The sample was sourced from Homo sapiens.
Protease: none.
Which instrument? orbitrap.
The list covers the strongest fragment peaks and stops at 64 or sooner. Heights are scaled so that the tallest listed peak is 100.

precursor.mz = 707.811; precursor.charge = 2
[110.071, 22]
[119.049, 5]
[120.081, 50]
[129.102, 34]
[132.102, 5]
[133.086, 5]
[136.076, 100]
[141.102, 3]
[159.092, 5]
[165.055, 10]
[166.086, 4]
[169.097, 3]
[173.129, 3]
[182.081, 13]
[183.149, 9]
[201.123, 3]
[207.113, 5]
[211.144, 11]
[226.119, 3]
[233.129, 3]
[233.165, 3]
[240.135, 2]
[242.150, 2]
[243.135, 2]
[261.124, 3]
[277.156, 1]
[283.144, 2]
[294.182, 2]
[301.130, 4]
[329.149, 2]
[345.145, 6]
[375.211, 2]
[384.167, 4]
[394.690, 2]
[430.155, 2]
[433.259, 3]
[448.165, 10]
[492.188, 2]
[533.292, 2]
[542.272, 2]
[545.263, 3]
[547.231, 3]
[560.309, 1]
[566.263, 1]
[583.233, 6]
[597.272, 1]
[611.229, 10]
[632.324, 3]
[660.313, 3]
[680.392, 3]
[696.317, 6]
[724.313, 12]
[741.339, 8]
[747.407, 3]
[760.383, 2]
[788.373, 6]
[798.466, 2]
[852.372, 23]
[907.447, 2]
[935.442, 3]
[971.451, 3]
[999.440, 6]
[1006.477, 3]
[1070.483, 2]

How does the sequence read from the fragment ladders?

The precursor sits at m/z 707.811 with charge 2+, so the neutral mass is 1413.607 Da.

b ladder as read from the N-terminus, with a proton (1.007) as the base:
b? 448.165: +447.158 = an unread stretch
b? 611.229: +163.064 = Y
b? 724.313: +113.084 = L/I
b? 852.372: +128.059 = Q
b? 999.440: +147.068 = F
b? 1070.483: +71.043 = A
Gap from the last b ion to MH+ - H2O: 326.12 = possibly Y + Y

From these steps alone: <gap 447.158>YLQFA<gap 326.12>. L stands for leucine or isoleucine, which have the same mass.

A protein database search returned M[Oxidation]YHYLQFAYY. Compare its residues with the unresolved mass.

Gap 447.158 -> M[Oxidation]YH (447.158)
Gap 326.12 -> YY (326.127)
Its calculated mass is 1413.606 Da, and the precursor gives 1413.607.

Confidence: 99%
Peak assignments:
| m/z | ion |
|---|---|
| 110.07 | imm(H) |
| 120.08 | imm(F) |
| 136.08 | imm(Y) |
| 182.08 | y1+ |
| 242.15 | internal LQ |
| 277.16 | internal YL |
| 301.13 | internal YH |
| 345.15 | y2+ |
| 384.17 | b3-CH4SO+ |
| 430.16 | b3-H2O+ |
| 448.17 | b3+ |
| 542.27 | internal HYLQ |
| 547.23 | b4-CH4SO+ |
| 583.23 | a4+ |
| 611.23 | b4+ |
| 660.31 | b5-CH4SO+ |
| 696.32 | a5+ |
| 724.31 | b5+ |
| 788.37 | b6-CH4SO+ |
| 852.37 | b6+ |
| 935.44 | b7-CH4SO+ |
| 971.45 | a7+ |
| 999.44 | b7+ |
| 1006.48 | b8-CH4SO+ |
| 1070.48 | b8+ |